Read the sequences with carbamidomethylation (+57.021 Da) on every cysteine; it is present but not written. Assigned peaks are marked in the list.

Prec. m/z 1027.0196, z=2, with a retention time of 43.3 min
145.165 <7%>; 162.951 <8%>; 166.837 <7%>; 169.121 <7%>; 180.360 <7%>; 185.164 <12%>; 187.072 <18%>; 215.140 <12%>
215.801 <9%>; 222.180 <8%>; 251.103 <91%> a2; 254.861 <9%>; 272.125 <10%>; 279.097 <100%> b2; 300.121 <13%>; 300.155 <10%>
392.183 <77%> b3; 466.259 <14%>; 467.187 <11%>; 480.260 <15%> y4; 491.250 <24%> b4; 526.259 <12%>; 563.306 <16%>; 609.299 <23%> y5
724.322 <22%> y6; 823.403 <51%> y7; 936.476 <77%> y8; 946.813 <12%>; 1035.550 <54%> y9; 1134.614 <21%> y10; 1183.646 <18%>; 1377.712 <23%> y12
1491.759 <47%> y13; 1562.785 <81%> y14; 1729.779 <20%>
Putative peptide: DYIVANNEVVIVDEFTGR - 0.99
Elemental formula: C91H141N23O31; Calculated mass: 2052.0164 Da; Share of listed intensity explained: 75%; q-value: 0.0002; Species: Helicobacter pylori; Measured neutral mass: 2052.025 Da

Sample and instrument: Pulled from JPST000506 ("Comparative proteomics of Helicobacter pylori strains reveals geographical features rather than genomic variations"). Cleaved with trypsin.